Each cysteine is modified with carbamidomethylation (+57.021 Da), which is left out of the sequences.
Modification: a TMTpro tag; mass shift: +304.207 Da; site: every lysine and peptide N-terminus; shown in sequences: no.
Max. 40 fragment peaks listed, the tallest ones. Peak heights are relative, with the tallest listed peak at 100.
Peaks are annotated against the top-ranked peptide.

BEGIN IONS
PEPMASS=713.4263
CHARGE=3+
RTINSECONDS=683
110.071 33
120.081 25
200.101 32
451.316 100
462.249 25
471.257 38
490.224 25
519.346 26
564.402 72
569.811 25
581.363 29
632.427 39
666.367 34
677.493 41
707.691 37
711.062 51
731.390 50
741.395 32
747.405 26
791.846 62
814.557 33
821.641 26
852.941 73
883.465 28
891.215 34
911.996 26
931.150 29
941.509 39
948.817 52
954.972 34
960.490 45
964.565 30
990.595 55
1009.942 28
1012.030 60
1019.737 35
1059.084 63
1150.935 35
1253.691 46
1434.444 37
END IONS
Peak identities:
- y1, 451.316
- y2, 564.402
- y3, 677.493
- y4, 814.557
- b2, 581.363
- b3, 741.395
- b5, 941.509
- b8, 1253.691
- b10(2+), 731.390
- Imm-H, 110.071
Putative peptide: YLCISLAQAHILK, very strong, 99%
Modified residues: only the fixed ones
Elemental formula: C86[13C]14H166N20[15N]4O24S
Calculated mass: 2137.2579 Da
Mass error: -0.4 ppm
Share of listed intensity explained: 29%
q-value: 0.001
Protein match: eEF1A lysine and N-terminal methyltransferase (METTL13, Q8N6R0)
Location: 156-168
Organism: Homo sapiens
Measured neutral mass: 2137.257 Da

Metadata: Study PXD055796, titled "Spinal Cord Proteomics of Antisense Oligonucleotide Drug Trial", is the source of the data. The sample originates from Homo sapiens. Recorded for this sample: run type: fraction series; material: spinal cord tissue; extract: high-pH reversed-phase peptide fraction; fraction: 43. Peptides were produced with trypsin as the protease. Fragmentation was carried out by HCD, with Orbitrap Astral as the instrument.